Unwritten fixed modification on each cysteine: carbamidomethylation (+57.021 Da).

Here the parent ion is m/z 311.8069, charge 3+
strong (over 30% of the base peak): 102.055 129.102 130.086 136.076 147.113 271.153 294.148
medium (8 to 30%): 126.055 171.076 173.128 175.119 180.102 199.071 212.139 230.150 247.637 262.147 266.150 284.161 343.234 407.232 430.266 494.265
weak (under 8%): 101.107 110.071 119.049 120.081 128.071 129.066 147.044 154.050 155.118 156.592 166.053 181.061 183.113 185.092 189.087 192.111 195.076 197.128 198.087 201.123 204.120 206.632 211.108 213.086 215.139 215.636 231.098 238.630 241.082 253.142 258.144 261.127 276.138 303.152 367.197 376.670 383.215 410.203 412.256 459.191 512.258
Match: YEEEAHR - 90%
Error: +0.1 ppm; Bonds covered: 4 of 6; Protein: Keratin, type II cytoskeletal 78 (KRT78, Q8N1N4); Location: 201-207; Precursor neutral mass: 932.399 Da; Stretches of unproven order: Y1-E3
Ions assigned:
- 102.055: Imm-E
- 110.071: Imm-H
- 136.076: Imm-Y
- 156.592: y2²⁺
- 175.119: y1
- 192.111: y3²⁺
- 376.670: y6-H2O²⁺
- 383.215: y3
- 512.258: y4

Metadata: In terms of species, the sample is from Homo sapiens. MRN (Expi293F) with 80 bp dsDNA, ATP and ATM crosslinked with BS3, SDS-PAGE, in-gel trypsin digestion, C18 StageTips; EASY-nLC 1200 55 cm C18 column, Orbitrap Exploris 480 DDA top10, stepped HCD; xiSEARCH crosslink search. Sample details: material: purified recombinant MRN complex with ATM and DNA; strain: Expi293F (expression host); treatment: BS3 crosslinking with 80 bp dsDNA, ATP and ATM; extract: in-gel trypsin digest. Protease for the digest: trypsin. Instrument for these spectra: Orbitrap Exploris 480. Fragment peaks have been charge-reduced to 1+ wherever their charge could be determined.